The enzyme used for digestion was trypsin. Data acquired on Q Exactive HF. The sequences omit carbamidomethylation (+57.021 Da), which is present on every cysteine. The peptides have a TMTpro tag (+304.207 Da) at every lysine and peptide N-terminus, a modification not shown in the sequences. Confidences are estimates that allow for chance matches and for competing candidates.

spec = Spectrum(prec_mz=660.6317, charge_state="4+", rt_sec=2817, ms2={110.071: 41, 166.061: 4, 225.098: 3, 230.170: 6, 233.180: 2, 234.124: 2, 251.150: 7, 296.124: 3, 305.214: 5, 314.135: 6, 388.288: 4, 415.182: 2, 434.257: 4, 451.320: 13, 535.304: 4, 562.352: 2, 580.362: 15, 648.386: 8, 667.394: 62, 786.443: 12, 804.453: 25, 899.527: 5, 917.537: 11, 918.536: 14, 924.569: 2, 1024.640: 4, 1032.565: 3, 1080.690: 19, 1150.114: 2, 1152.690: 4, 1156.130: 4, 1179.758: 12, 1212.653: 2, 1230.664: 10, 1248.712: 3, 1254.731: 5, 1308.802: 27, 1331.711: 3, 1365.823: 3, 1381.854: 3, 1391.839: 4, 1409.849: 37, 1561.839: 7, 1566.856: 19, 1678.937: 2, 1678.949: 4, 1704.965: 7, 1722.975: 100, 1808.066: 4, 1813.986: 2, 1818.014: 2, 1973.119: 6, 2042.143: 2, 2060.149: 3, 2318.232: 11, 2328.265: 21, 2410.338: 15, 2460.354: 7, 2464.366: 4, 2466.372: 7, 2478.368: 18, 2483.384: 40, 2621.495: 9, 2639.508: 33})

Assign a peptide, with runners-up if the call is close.
ETIKVETPTDIHSEK - 99%

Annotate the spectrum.
imm(H): 110.07
int. HS: 225.10
int. IH: 251.15
int. PTD-H2O: 296.12
cleaved tag: 305.21
int. PTD: 314.14
int. TPTD: 415.18
b1: 434.26
y1: 451.32
b2: 535.30
y2-H2O: 562.35
y2: 580.36
b3: 648.39
y3: 667.39
y4-H2O: 786.44
y4: 804.45
y5-H2O: 899.53
y5: 917.54
b11++: 918.54
y6: 1032.57
b4: 1080.69
b5: 1179.76
y8-H2O: 1212.65
y8: 1230.66
b6: 1308.80
y9: 1331.71
a7: 1381.85
b7-H2O: 1391.84
b7: 1409.85
b10-H2O: 1704.97
b10: 1722.98
b12: 1973.12
b13-H2O: 2042.14
b13: 2060.15
precursor: 2639.51

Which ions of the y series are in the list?
y1, y2, y3, y4, y5, y6, y8 and y9.

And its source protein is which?
Ankyrin 2 (Ank2, F1M5N3), residues 2228 to 2242; the same sequence is also encoded elsewhere (other genes: 1).

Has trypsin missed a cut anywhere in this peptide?
1 skipped, after K4.